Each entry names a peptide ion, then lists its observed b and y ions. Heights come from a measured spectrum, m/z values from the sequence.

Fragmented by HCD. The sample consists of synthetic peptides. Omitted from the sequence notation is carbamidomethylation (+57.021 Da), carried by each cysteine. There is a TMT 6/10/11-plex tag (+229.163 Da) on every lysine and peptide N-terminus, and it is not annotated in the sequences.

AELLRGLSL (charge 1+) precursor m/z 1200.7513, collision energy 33
301.2073(230) "b1";
430.2499(440) "b2";
543.3340(660) "b3";
545.3406(260) "y5";
656.4180(520) "b4";
658.4246(210) "y6";
771.5087(970) "y7";
812.5192(1000) "b5";
869.5406(150) "b6";
900.5513(80) "y8";
982.6247(150) "b7";
1069.6567(370) "b8"

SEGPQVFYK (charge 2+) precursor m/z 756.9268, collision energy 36
317.2022(400) "b1";
376.2757(710) "y1";
446.2448(850) "b2";
503.2663(440) "b3";
539.3391(660) "y2";
600.3190(60) "b4";
686.4075(1000) "y3";
728.3776(690) "b5";
785.4759(340) "y4";
827.4460(730) "b6";
913.5345(70) "y5";
974.5145(440) "b7";
1010.5872(340) "y6";
1067.6086(560) "y7";
1137.5778(250) "b8";
1196.6512(210) "y8"

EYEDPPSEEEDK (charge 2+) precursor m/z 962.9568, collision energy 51
359.2128(1000) "b1";
376.2757(360) "y1";
491.3027(80) "y2";
522.2761(240) "b2";
620.3453(40) "y3";
651.3187(150) "b3";
749.3879(30) "y4";
766.3456(200) "b4";
965.4625(20) "y6";
1062.5153(20) "y7"

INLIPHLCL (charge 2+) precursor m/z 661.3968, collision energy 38
292.1326(120) "y2";
343.2543(100) "b1";
405.2166(30) "y3";
457.2972(170) "b2";
459.2921(330) "b6++";
515.8342(30) "b7++";
542.2755(40) "y4";
570.3813(700) "b3";
595.8495(30) "b8++";
639.3283(120) "y5";
683.4653(1000) "b4";
780.5181(30) "b5";
917.5770(60) "b6"

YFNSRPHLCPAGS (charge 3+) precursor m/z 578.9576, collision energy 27
106.0499(50) "y1";
163.0713(70) "y2";
234.1084(10) "y3";
331.1612(290) "y4";
449.2426(40) "b5++";
491.1919(70) "y5";
566.2985(220) "b7++";
622.8405(290) "b8++";
702.8558(1000) "b9++";
751.3822(10) "b10++";
786.9008(200) "b11++";
815.4115(100) "b12++"

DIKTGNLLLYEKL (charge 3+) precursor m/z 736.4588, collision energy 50
345.1971(1000) "b1";
408.2732(70) "b3++";
458.2812(200) "b2";
458.7970(50) "b4++";
487.3078(160) "b5++";
489.3598(150) "y2";
544.3292(610) "b6++";
600.8713(110) "b7++";
618.4024(60) "y3";
657.4133(50) "b8++";
781.4657(70) "y4";
815.5391(30) "b3";
894.5498(30) "y5";
1087.6511(70) "b6"